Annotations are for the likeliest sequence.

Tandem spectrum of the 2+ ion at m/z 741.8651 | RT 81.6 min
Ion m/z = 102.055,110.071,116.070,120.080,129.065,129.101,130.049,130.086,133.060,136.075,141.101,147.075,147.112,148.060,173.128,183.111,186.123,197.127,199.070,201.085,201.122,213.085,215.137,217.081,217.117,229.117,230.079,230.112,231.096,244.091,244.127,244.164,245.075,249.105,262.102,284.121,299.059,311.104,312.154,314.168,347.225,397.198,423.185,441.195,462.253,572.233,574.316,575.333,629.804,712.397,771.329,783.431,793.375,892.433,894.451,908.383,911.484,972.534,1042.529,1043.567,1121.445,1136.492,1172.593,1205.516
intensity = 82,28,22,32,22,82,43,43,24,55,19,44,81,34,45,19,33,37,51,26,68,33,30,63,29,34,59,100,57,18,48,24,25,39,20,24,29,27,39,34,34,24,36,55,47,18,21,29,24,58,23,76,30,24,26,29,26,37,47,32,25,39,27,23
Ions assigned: y1 at 147.11, y3 at 347.23, y4 at 462.25, y5 at 575.33, y6 at 712.40, y7 at 783.43, y8 at 911.48, y9 at 1042.53, y11++ at 629.80, b3 at 312.15, b4 at 441.20, b5 at 572.23, b7 at 771.33, b8 at 908.38, b10 at 1136.49, y1-H2O at 129.10, y1-NH3 at 130.09, b4-H2O at 423.19, b11-H2O at 1205.52, a2 at 197.13, imm(E) at 102.06, imm(H) at 110.07
Candidate sequences:
1. (pyro)-QISEMQAHIDSLK	99%
Molecular formula: C63H103N17O22S
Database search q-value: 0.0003
Protein's organism: Blautia producta
Precursor neutral mass: 1481.716 Da

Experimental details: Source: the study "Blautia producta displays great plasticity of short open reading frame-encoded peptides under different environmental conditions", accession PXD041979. Sample: Blautia producta ATCC 27340 = DSM 2950. Sample details: strain: DSM 2950; genome: CP039126; material: cells; time: exponential phase; medium: YCFA; extract: low-molecular-weight fraction, basic depletion (ACN/TEAB). Proteolysis: trypsin. Method used for fragmentation: HCD.